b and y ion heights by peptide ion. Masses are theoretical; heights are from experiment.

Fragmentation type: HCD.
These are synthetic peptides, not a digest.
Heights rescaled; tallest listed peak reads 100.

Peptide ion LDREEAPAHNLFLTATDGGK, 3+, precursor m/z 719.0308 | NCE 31
147.11 8.92 y1
204.13 5.68 y2
261.16 23.80 y3
376.18 6.98 y4
406.20 4.22 b7(2+)
477.23 11.16 y5
510.25 36.84 b9(2+)
548.27 12.03 y6
567.27 100.00 b10(2+)
623.81 41.11 b11(2+)
637.33 11.05 y12(2+)
643.30 10.09 b5
649.32 26.32 y7
697.35 23.61 b12(2+)
714.34 20.62 b6
753.89 7.73 b13(2+)
756.89 2.84 y15(2+)
762.40 26.76 y8
811.39 3.89 b7
882.43 55.81 b8
909.47 34.84 y9
947.97 2.94 b17(2+)
1019.49 7.32 b9
1022.55 18.08 y10
1136.59 15.77 y11

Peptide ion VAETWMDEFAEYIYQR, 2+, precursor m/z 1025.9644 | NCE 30
171.11 47.58 b2
175.12 28.44 y1
300.16 31.01 b3
303.18 23.03 y2
401.20 23.03 b4
466.24 75.15 y3
579.32 34.52 y4
587.28 7.57 b5
742.39 58.79 y5
833.35 2.53 b7
871.43 52.15 y6
942.47 80.32 y7
1089.54 68.80 y8
1109.46 2.16 b9
1218.58 46.51 y9
1333.61 100.00 y10
1464.65 84.42 y11
1650.73 20.94 y12
1751.77 3.09 y13

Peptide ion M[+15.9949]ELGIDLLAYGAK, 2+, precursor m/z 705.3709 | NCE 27
147.11 3.94 y1
218.15 2.80 y2
275.17 17.32 y3
277.09 77.98 b2
368.22 0.27 y7(2+)
390.17 87.89 b3
438.23 20.73 y4
447.19 19.64 b4
482.28 0.60 y9(2+)
509.27 22.05 y5
560.27 9.07 b5
567.33 2.70 y11(2+)
622.36 14.28 y6
675.30 5.24 b6
735.44 14.29 y7
788.39 3.27 b7
850.47 56.93 y8
901.47 1.80 b8
963.55 18.16 y9
972.51 2.22 b9
1020.57 100.00 y10
1133.66 47.36 y11
1135.57 0.89 b10
1192.59 0.29 b11
1262.70 5.02 y12

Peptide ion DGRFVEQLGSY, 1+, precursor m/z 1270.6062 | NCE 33
173.06 7.72 b2
182.08 5.83 y1
269.11 12.18 y2
326.13 5.60 y3
329.16 85.11 b3
439.22 10.60 y4
476.23 25.54 b4
567.28 12.50 y5
575.29 18.80 b5
696.32 6.17 y6
704.34 100.00 b6
832.39 19.24 b7
945.48 8.49 b8
1089.53 5.87 b10
1155.58 36.30 y10

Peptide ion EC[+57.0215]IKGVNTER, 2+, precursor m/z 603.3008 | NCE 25
175.12 17.63 y1
290.08 41.77 b2
304.16 1.70 y2
402.22 12.16 y7(2+)
403.16 18.95 b3
405.21 2.68 y3
458.76 14.34 y8(2+)
519.25 20.64 y4
531.26 3.90 b4
538.78 30.25 y9(2+)
588.28 3.30 b5
618.32 7.60 y5
675.34 100.00 y6
687.35 5.89 b6
803.44 51.56 y7
916.52 29.22 y8
1031.48 4.74 b9

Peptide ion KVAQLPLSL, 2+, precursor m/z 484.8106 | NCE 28
132.10 39.97 y1
214.14 0.30 b4(2+)
219.13 100.00 y2
228.17 2.84 b2
270.68 2.47 b5(2+)
299.21 2.80 b3
319.21 26.27 b6(2+)
332.22 2.66 y3
375.75 2.40 b7(2+)
419.26 12.07 b8(2+)
427.27 9.40 b4
429.27 39.77 y4
540.35 69.78 b5
542.35 12.06 y5
637.40 7.78 b6
670.41 0.58 y6
741.45 0.62 y7
750.49 89.31 b7
837.52 34.99 b8

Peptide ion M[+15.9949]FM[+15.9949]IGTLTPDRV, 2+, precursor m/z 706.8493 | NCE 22
274.19 5.12 y2
295.11 21.06 b2
389.21 2.32 y3
442.15 39.60 b3
486.27 100.00 y4
555.23 35.18 b4
559.80 7.29 y10(2+)
587.31 51.12 y5
612.25 8.58 b5
633.33 2.61 y11(2+)
648.31 14.32 b11(2+)
700.40 19.32 y6
713.30 9.34 b6
801.45 14.27 y7
826.38 14.22 b7
858.47 58.74 y8
927.43 23.77 b8
971.55 21.81 y9
1118.59 13.56 y10
1139.51 0.65 b10
1265.66 1.11 y11

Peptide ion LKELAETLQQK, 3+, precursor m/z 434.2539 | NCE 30
147.11 65.19 y1
242.19 16.17 b2
258.66 12.32 y4(2+)
275.17 34.69 y2
309.18 11.57 y5(2+)
371.23 27.54 b3
403.23 60.55 y3
409.22 43.63 y7(2+)
484.31 16.53 b4
516.31 79.39 y4
555.35 37.96 b5
594.34 32.98 y10(2+)
617.36 100.00 y5
684.39 16.04 b6
746.40 29.57 y6
785.44 15.67 b7